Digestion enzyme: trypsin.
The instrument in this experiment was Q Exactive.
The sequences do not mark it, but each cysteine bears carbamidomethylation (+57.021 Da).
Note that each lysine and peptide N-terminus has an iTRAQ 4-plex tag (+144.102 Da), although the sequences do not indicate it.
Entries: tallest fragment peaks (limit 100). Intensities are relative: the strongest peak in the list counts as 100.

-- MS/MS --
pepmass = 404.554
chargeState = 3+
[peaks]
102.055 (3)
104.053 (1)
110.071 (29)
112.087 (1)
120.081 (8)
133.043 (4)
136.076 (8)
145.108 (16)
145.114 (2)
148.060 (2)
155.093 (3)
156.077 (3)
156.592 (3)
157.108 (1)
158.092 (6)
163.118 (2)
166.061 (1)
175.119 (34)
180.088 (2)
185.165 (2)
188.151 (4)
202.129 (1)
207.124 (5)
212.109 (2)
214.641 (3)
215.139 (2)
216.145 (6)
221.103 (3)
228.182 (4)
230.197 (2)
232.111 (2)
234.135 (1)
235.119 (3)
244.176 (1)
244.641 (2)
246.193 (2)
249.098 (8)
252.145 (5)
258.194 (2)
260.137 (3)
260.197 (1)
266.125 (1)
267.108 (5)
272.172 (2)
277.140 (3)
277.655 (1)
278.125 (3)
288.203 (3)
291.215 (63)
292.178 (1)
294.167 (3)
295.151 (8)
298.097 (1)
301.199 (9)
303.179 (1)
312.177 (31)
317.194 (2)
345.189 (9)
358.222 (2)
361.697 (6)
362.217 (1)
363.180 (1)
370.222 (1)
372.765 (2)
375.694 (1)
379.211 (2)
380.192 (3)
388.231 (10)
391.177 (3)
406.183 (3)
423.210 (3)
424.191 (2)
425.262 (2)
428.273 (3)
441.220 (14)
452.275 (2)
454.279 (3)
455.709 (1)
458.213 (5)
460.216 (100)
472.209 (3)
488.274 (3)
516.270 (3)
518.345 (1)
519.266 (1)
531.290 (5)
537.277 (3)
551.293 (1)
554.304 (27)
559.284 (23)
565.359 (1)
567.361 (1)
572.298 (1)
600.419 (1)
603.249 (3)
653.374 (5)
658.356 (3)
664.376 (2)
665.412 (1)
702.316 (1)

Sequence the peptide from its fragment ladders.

With m/z 404.554 and charge 3+, the precursor has a neutral mass of 1210.640 Da.

Here is the y series, read from the C-terminus and starting from water plus a proton (19.018):
y1 175.119: +156.101 = R
y2 312.177: +137.058 = H
y3 441.220: +129.043 = E
y4 554.304: +113.084 = L/I
y5 653.374: +99.070 = V
MH+ minus the last y ion: 558.27 = a gap that this step does not resolve

In the b series, reading runs from the N-terminus and begins at a proton (1.007):
b1 216.145: +215.138 = A with the terminal +144.10
b2 345.189: +129.044 = E
b3 460.216: +115.027 = D
b4 559.284: +99.068 = V
b5 658.356: +99.072 = V

It matches AEDVVLEHR, which is 1210.643 Da by calculation. Caveat: nothing in these steps tells L from I.

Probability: 99%
Labelled peaks:
  460.22 b3
  175.12 y1
  312.18 y2
  110.07 imm(H)
  554.30 y4
  559.28 b4
  145.11 intact tag
  441.22 y3
  345.19 b2
  295.15 y2-17
  249.10 int EH-18
  216.15 b1
  158.09 y1-17
  267.11 int EH
  531.29 a4
  653.37 y5
  188.15 a1
  423.21 y3-18
  537.28 y4-17
  156.59 y2^2
  102.06 imm(E)
  294.17 y2-18
  658.36 b5
  380.19 int LEH
  424.19 y3-17
  317.19 a2
  212.11 y3-18^2
  157.11 y1-18
  112.09 imm(R-17)
  519.27 b8^2
  277.66 y4^2